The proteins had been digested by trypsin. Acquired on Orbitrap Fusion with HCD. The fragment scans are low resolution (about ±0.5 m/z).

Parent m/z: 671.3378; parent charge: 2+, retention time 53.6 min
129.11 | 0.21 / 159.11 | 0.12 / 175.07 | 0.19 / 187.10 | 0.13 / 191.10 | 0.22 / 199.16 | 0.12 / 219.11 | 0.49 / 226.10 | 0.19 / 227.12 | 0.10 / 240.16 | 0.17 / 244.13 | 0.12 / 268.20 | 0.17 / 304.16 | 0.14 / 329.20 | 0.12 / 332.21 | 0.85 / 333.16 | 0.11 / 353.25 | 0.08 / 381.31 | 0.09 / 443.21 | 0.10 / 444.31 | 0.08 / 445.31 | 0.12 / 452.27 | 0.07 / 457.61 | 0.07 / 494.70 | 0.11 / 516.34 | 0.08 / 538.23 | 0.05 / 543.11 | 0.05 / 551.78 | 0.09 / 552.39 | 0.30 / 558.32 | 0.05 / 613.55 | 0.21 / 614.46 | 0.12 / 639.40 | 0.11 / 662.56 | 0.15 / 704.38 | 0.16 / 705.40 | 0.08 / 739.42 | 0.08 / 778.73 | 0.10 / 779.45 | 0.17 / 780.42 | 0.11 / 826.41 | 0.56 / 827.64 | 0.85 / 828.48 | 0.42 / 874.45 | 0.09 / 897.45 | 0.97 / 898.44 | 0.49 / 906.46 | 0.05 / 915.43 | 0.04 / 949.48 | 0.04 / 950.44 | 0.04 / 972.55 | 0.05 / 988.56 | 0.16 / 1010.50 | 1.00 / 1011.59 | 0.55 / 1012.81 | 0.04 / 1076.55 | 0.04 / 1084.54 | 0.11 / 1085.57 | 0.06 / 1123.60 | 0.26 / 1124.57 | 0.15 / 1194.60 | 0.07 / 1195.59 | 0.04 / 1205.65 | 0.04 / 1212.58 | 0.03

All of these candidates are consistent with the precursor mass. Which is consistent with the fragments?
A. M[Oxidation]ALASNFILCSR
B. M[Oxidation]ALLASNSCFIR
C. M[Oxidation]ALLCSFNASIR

B
Matched ions (b and y): 6 for A, 12 for B and 8 for C.

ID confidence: confident, 99%
Marked peaks:
y9	1010.50
y8	897.45
b3	332.21
y7	826.41
y9 13C	1011.59
y8 13C	898.44
b2	219.11
y10	1123.60
a2	191.10
y1	175.07
y10 13C	1124.57
precursor-H2O^2	662.56
a3	304.16
b4	445.31
y6	739.42
b5	516.34
y11	1194.60
y4	538.23
y11 13C	1195.59